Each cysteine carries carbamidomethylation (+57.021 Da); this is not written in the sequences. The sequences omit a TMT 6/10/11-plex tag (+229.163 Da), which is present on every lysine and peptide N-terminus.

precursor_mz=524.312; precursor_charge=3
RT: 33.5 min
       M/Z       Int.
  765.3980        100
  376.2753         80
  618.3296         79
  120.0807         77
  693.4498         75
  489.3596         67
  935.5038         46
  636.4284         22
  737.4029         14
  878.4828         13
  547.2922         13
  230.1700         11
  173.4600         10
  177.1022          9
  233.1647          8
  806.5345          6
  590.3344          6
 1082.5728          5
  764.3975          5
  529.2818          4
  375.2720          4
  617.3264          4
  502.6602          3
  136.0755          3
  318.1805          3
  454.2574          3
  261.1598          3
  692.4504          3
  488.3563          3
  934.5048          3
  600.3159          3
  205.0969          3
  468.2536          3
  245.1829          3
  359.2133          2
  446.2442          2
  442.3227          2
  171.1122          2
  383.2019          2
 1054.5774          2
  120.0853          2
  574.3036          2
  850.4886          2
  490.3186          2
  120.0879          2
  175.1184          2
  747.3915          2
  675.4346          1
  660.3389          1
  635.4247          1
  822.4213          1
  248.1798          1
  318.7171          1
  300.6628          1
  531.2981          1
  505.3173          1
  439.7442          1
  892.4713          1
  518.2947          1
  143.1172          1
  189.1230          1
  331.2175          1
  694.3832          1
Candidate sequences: {"ESTAFLGFLK": "almost certain"}
Chemical formula: C69[13C]8H121N13[15N]2O19
Theoretical neutral mass: 1569.9172 Da
Matched intensity: 90%
Order taken from the database: none
Annotated peaks: imm F at 120.0807 | internal LG-CO at 143.1172 | internal LG at 171.1122 | internal GF-CO at 177.1022 | internal GF at 205.0969 | whole tag at 230.1700 | internal FL-CO at 233.1647 | y2++ at 245.1829 | internal FL at 261.1598 | internal FLG at 318.1805 | y3++ at 318.7171 | a1 at 331.2175 | b1 at 359.2133 | y1 at 376.2753 | b2 at 446.2442 | y2 at 489.3596 | b3-H2O at 529.2818 | b3 at 547.2922 | a4 at 590.3344 | b4-H2O at 600.3159 | b4 at 618.3296 | y3 at 636.4284 | y4-H2O at 675.4346 | y4 at 693.4498 | a5 at 737.4029 | b5-H2O at 747.3915 | b5 at 765.3980 | y5 at 806.5345 | a6 at 850.4886 | b6 at 878.4828 | b7 at 935.5038 | a8 at 1054.5774 | b8 at 1082.5728

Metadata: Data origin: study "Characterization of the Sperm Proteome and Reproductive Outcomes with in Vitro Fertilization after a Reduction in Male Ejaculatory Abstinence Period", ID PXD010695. Taxonomy: Homo sapiens. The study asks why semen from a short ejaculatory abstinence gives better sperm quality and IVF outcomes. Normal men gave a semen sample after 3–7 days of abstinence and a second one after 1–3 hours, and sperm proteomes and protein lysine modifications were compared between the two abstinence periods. Recorded for this sample: material: sperm from semen; clinical group: normal. Digestion was done with trypsin. Mass spectrometer: Orbitrap Fusion. Fragmentation method: HCD.